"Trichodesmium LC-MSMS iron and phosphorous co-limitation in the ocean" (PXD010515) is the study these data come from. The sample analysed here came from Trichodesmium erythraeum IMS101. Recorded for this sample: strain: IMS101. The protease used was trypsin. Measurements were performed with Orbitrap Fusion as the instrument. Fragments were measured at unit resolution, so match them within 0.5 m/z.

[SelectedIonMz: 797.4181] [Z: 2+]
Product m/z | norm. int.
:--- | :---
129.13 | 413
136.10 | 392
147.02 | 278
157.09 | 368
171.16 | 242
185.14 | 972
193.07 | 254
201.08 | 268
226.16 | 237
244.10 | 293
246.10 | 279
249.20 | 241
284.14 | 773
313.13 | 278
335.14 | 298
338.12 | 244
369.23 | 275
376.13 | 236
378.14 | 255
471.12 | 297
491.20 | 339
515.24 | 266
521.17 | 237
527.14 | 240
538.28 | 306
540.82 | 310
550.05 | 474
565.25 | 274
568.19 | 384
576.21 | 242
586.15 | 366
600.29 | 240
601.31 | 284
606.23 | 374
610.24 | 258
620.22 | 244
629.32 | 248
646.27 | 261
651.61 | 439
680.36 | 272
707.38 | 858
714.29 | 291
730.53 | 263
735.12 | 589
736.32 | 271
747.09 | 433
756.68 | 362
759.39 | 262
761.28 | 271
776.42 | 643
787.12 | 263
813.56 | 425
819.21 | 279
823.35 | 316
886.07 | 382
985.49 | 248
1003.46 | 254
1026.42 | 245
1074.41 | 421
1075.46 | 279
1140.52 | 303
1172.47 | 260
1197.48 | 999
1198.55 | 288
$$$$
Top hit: IAVIGGGYSGVELAC(+57.02)K (prob. 99%)
Modified residues: carbamidomethylation on C15
Molecular formula: C70H116N18O22S
Share of listed intensity explained: 32%
Cleavages seen: 10 of 15
Source protein: demethylphylloquinone reductase (Tery_3661, Q10YF1)
Taxon: Trichodesmium erythraeum
Observed mass: 1592.822 Da
Marked peaks:
147.02,y1
378.14,y3
491.20,y4
620.22,y5
776.42,y7
1026.42,y9
1140.52,y11
1197.48,y12
185.14,b2
284.14,b3
568.19,b7
129.13,y1-H2O
759.39,y7-NH3
157.09,a2
369.23,a4
136.10,imm(Y)